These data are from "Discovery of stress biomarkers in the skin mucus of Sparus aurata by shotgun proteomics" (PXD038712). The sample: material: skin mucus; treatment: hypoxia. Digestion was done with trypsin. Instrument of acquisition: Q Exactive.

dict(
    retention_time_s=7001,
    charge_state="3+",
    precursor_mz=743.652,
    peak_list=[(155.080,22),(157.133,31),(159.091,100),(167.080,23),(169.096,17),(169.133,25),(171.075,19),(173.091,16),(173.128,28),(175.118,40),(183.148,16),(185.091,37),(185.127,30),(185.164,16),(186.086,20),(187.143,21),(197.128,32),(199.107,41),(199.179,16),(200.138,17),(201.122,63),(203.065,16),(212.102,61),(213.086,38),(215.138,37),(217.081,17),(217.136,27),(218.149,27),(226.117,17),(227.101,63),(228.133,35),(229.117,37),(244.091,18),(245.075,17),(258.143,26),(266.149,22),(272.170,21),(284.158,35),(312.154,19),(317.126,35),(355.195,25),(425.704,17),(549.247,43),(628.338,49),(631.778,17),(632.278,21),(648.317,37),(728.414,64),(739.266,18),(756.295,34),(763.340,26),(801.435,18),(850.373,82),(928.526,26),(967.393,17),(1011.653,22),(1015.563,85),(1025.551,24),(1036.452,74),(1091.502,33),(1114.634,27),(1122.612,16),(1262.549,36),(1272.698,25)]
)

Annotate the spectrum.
{"W immonium": 159.091, "y2-H2O": 200.138, "y2-NH3": 201.122, "y2": 218.149, "b3": 317.126, "y5": 549.247, "y11(2+)": 631.778, "y11(2+) isotope": 632.278, "y6": 648.317, "b6-NH3": 739.266, "b6": 756.295, "y7": 763.340, "y8": 850.373, "b8": 967.393, "y9": 1036.452, "y11": 1262.549}

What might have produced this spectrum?
MGQYEFPNPEWSDVSEDAK
Confidence: high

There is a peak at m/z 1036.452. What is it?
At m/z 1036.452 the ion is y9, which denotes the last 9 residues (WSDVSEDAK), charge 1+.